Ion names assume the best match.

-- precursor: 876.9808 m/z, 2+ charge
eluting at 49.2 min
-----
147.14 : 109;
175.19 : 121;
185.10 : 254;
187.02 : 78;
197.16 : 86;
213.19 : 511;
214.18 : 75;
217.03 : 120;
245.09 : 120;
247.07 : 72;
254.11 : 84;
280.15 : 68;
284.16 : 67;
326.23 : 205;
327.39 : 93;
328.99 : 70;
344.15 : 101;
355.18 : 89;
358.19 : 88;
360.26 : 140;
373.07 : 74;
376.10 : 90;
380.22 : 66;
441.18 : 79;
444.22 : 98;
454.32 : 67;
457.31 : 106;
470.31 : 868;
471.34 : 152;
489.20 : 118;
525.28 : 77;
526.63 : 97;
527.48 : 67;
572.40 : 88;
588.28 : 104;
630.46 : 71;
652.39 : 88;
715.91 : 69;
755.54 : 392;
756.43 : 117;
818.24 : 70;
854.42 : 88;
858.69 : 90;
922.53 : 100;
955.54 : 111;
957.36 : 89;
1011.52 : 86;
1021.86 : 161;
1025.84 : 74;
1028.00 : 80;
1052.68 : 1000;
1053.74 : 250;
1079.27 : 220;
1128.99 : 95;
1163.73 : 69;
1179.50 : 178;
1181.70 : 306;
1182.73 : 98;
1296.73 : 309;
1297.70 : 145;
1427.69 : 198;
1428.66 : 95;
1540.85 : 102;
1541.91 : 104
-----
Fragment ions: 175.19 [y1], 185.10 [a2], 213.19 [b2], 326.23 [b3], 355.18 [y3-H2O], 457.31 [b4], 470.31 [y4], 471.34 [y4 M+1], 572.40 [b5], 755.54 [y7], 756.43 [y7 M+1], 854.42 [y8], 955.54 [y9], 1052.68 [y10], 1053.74 [y10 M+1], 1163.73 [y11-H2O], 1181.70 [y11], 1182.73 [y11 M+1], 1296.73 [y12], 1297.70 [y12 M+1], 1427.69 [y13], 1428.66 [y13 M+1], 1540.85 [y14], 1541.91 [y14 M+1]
Call: LVIMDEPTVGLDPVVR
Estimated probability: 0.99
Lower-ranked matches: none
Modifications: none; Elemental formula: C78H133N19O24S; Calculated monoisotopic mass: 1751.9492 Da; Precursor error: -1.2 ppm; Explained intensity: 60%; Cleavages seen: 10 of 15; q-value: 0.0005; Observed mass: 1751.947 Da

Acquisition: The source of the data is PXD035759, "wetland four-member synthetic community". Sample details: organism: Ruminiclostridium cellulolyticum + Desulfovibrio vulgaris + Methanospirillum hungatei + Methanosaeta concilii; strain: H10 + Hildenborough + JF-1 + GP6; material: cells (quad-culture cell pellet); medium: modified VM medium with 10 g/L cellulose. Protein digestion was performed with trypsin. Measured on LTQ Orbitrap Elite (HCD). The fragment scans are low resolution (about ±0.5 m/z).